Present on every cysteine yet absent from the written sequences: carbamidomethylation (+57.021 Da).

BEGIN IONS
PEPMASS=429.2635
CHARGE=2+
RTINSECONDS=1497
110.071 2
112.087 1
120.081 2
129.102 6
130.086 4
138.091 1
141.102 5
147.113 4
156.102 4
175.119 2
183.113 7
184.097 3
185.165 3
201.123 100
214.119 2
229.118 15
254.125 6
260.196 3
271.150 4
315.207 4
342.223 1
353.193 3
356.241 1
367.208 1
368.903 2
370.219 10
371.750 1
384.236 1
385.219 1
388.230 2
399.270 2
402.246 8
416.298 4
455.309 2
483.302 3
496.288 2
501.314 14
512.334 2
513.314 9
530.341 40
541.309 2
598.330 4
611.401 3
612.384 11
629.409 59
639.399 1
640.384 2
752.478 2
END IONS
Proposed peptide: DLVNRLK (0.99)
Mods: none; Molecular formula: C37H68N12O11; Theoretical neutral mass: 856.5131 Da; Matched intensity: 78%; Bonds covered: 6 of 6
Ions assigned: immonium R-NH3 at 112.087; y1-H2O at 129.102; y1-NH3 at 130.086; y1 at 147.113; a2 at 201.123; int. VN at 214.119; b2 at 229.118; y2 at 260.196; int. NR at 271.150; y5(2+) at 315.207; int. VNR at 370.219; y6(2+) at 371.750; int. NRL at 384.236; y3-NH3 at 399.270; y3 at 416.298; int. LVNR at 483.302; y4-NH3 at 513.314; y4 at 530.341; b5 at 598.330; y5-NH3 at 612.384; y5 at 629.409

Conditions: Fragmentation type: HCD. The sample consists of synthetic peptides.